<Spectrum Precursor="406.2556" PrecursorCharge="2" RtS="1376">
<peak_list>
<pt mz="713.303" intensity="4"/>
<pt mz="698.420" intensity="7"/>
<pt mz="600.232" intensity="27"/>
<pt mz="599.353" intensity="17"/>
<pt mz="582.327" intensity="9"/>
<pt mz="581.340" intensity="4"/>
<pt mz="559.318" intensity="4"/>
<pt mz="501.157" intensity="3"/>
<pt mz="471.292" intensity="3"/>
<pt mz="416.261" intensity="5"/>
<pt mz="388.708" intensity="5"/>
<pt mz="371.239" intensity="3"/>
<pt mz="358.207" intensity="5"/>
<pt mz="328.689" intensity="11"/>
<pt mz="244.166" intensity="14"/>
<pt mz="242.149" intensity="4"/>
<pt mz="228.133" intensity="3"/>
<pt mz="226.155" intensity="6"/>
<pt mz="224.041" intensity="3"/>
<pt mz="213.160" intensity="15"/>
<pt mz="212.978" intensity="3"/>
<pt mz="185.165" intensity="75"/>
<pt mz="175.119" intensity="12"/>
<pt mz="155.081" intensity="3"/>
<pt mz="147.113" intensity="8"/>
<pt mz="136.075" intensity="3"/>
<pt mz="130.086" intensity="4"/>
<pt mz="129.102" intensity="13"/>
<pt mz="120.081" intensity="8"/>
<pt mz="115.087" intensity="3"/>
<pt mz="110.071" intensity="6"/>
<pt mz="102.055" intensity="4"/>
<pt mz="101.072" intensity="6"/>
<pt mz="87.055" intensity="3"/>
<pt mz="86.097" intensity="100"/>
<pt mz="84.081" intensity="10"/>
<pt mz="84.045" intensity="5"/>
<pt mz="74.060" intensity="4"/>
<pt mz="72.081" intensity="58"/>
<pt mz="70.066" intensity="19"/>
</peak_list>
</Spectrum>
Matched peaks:
- immonium P, 70.066
- immonium V, 72.081
- immonium Q-NH3, 84.045
- immonium K-NH3, 84.081
- immonium L/I, 86.097
- immonium N, 87.055
- immonium Q, 101.072
- y1-H2O, 129.102
- y1-NH3, 130.086
- y1, 147.113
- a2, 185.165
- b2, 213.160
- y2-H2O, 226.155
- VQ internal, 228.133
- QL internal, 242.149
- y2, 244.166
- y3, 358.207
- y4, 471.292
- y5-NH3, 582.327
- y5, 599.353
- y6, 698.420
Shortlist: {"IVQLNPK": "99%"}
Chemical formula: C37H66N10O10 | Calculated monoisotopic mass: 810.4963 Da | Bond coverage: 6 of 6 | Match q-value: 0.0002 | Taxon: Bos taurus | Observed mass: 810.497 Da | Order taken from the database: none

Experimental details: Organism of origin: Bos taurus. Recorded for this sample: strain: German Holstein; material: kidney cortex and medulla; medium: total mixed ration, 15% crude protein. Proteolytic enzyme: trypsin. Mass spectrometer: Q Exactive HF.